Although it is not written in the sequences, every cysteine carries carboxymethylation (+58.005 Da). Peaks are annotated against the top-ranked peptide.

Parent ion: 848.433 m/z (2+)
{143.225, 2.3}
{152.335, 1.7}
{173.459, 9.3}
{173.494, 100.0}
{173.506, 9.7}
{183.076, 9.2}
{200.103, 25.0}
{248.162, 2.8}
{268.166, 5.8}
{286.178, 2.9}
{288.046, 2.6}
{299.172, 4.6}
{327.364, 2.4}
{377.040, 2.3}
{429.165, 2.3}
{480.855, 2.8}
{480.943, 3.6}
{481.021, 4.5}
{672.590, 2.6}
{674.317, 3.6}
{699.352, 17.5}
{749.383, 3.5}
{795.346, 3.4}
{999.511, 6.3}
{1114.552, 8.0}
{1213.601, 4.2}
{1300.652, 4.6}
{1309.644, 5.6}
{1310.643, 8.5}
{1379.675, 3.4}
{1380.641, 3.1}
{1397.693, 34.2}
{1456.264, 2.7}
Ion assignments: y2 = 248.162, y8 = 999.511, y9 = 1114.552, y10 = 1213.601, y11 = 1300.652, y12 = 1397.693, y12++ = 699.352, b2 = 200.103, b3 = 299.172, y12-H2O = 1379.675, y12-NH3 = 1380.641, b2-NH3 = 183.076, PSVDFQ internal = 674.317
Peptide matches:
#1 AQVPSVDFQSFLETK, probability 99%
Chemical formula: C77H118N18O25
Calculated mass: 1694.8516 Da
Matched intensity: 41%
Observed mass: 1694.851 Da
Residues the ladder does not order: A1-Q2, F8-E13, T14-K15

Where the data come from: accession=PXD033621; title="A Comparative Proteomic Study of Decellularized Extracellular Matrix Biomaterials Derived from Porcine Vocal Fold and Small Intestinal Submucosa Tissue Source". Sample species: Sus scrofa. Sample conditions: material: vocal fold; treatment: decellularized. The protein sample was treated with trypsin for digestion. The data come from Orbitrap Fusion.